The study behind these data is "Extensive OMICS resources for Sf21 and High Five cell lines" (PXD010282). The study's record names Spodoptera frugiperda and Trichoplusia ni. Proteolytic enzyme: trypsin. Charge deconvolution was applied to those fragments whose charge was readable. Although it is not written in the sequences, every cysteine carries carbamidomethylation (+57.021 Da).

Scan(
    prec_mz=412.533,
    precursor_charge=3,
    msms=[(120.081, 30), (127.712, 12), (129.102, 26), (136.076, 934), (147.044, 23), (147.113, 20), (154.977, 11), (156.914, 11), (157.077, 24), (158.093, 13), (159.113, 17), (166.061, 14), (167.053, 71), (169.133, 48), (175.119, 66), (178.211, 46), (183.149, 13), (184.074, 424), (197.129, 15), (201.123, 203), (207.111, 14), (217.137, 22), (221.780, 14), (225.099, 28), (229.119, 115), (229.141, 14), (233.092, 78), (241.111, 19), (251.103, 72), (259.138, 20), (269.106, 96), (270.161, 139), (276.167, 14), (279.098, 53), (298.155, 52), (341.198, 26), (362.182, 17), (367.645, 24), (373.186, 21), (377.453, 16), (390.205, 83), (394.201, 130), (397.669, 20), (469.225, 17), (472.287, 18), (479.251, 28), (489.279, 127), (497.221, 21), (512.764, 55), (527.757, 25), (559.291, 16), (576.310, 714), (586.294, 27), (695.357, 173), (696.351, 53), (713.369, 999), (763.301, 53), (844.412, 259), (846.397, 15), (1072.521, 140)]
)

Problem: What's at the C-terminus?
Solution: The residue is arginine (R).

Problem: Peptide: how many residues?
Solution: Its length is 10 residues.

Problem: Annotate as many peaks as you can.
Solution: 175.119 -> y(1) +R | 276.167 -> y(2) +T | 390.205 -> y(3) +N | 489.279 -> y(4) +V | 576.310 -> y(5) +S | 713.369 -> y(6) +H | 844.412 -> y(7) +M | 479.251 -> y(8)²⁺ +L | 1072.521 -> y(9) +D | 279.098 -> b(2) +YD | 158.093 -> y(1)-NH3 | 259.138 -> y(2)-NH3 | 373.186 -> y(3)-NH3 | 695.357 -> y(6)-H2O | 527.757 -> y(9)-H2O²⁺ | 251.103 -> a(2) | 201.123 -> internal DL-CO | 225.099 -> internal HS | 229.119 -> internal DL | 241.111 -> internal MH-CO | 269.106 -> internal MH | 469.225 -> internal LMHS | 497.221 -> internal DLMH | 136.076 -> Y immonium

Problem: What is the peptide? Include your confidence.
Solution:
1. YDLMHSVNTR (very high)

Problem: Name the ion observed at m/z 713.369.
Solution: Assignment for m/z 713.369: y(6), i.e. the last 6 residues (HSVNTR), charge 1+.

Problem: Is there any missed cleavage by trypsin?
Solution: The peptide contains none.